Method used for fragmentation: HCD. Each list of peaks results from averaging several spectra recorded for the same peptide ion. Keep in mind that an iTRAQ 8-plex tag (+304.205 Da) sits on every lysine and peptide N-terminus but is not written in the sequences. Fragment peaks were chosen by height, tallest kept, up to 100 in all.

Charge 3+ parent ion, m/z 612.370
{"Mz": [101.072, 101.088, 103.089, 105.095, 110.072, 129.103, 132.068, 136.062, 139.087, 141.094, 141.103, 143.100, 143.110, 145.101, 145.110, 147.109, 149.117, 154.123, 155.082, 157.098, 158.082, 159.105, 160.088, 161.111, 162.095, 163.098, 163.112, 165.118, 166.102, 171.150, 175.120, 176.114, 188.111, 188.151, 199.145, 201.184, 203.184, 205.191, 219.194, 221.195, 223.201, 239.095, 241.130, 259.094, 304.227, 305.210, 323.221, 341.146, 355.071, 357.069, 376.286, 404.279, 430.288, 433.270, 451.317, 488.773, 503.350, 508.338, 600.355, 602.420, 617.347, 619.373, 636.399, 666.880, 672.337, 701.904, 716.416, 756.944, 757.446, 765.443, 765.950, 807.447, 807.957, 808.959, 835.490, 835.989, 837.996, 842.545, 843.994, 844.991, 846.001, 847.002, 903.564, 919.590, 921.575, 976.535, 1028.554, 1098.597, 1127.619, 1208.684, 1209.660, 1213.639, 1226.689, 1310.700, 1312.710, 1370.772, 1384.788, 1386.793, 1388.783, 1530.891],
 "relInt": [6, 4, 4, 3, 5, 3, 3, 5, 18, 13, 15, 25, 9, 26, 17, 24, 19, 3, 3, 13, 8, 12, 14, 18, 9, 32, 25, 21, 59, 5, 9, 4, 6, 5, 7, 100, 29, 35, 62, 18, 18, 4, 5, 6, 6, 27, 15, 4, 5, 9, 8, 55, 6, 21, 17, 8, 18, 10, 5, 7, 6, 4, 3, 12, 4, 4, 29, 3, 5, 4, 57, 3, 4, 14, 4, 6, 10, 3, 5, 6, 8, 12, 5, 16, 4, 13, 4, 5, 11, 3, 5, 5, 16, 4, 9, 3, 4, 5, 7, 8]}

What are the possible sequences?
VVVTRPGGEQGK (very high)

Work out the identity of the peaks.
101.072 = imm(Q) | 305.210 = whole tag | 376.286 = a_1 | 404.279 = b_1 | 430.288 = b_5^2 | 451.317 = y_1 | 488.773 = y_7^2 | 503.350 = b_2 | 508.338 = y_2 | 600.355 = b_9^2 | 602.420 = b_3 | 617.347 = y_9^2 | 619.373 = y_3-NH3 | 636.399 = y_3 | 666.880 = y_10^2 | 716.416 = y_11^2 | 765.443 = y_4 | 842.545 = b_5-NH3 | 976.535 = y_7 | 1384.788 = b_11

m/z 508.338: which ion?
That's y_2 at m/z 508.338, in other words the last 2 residues (GK), charge 1+.

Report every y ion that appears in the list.
y1, y2, y3, y4, y7, y9, y10 and y11.

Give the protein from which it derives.
Lipopolysaccharide export system protein LptA (lptA, P0ADV1), residues 72 to 83.

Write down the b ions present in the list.
b1, b2, b3, b5, b9 and b11.